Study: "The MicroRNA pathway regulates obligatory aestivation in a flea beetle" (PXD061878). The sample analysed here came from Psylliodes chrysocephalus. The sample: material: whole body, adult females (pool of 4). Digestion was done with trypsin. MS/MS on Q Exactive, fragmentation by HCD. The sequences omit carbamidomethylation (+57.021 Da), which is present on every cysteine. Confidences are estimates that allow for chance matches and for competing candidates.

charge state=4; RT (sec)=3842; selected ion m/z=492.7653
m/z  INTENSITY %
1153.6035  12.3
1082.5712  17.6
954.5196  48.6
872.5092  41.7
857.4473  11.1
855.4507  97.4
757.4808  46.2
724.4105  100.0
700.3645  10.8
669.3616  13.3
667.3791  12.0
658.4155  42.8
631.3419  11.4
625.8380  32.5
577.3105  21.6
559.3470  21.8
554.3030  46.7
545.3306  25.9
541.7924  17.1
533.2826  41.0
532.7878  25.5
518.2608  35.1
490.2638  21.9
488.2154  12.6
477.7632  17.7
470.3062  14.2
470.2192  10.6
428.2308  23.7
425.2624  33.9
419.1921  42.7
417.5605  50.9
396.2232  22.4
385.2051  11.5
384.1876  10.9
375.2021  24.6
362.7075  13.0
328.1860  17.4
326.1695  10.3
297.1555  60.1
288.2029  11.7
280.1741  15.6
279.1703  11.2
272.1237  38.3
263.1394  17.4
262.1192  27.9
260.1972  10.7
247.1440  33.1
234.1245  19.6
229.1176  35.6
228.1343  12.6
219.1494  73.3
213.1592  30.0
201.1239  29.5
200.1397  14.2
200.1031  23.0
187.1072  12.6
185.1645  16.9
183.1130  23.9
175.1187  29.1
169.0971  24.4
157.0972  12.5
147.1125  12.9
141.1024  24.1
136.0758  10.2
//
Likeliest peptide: FVGDVLSPAQVMGIEHLR
Assignment confidence: 99%
Chemical formula: C88H142N24O25S
Theoretical neutral mass: 1967.0299 Da
Precursor mass error: +1.1 ppm
Source protein: Malic enzyme (PSYICH_LOCUS2611, A0A9P0CCI7)
Position in protein: 38-55
Peak assignments: 724.4105 is y6; 855.4507 is y7; 219.1494 is a2; 297.1555 is internal PAQ; 417.5605 is y11+++; 954.5196 is y8; 554.3030 is y4; 419.1921 is b4; 533.2826 is y9-NH3++; 272.1237 is internal VGD; 518.2608 is b5; 425.2624 is y3; 247.1440 is b2; 625.8380 is y11++; 213.1592 is internal VL; 201.1239 is internal LS; 175.1187 is y1; 532.7878 is y9-H2O++; 169.0971 is internal PA; 141.1024 is internal PA-CO; 183.1130 is internal LS-H2O; 428.2308 is y7++; 200.1031 is internal AQ; 396.2232 is internal PAQV; 490.2638 is a5; 577.3105 is y10++; 477.7632 is y8++; 1082.5712 is y9; 328.1860 is internal DVL; 541.7924 is y9++; 185.1645 is internal VL-CO; 200.1397 is internal QV-CO; 362.7075 is y6++; 228.1343 is internal QV; 157.0972 is internal VG; 1153.6035 is y10; 288.2029 is y2; 385.2051 is y10+++; 631.3419 is b6; 384.1876 is internal SPAQ; 700.3645 is b7-H2O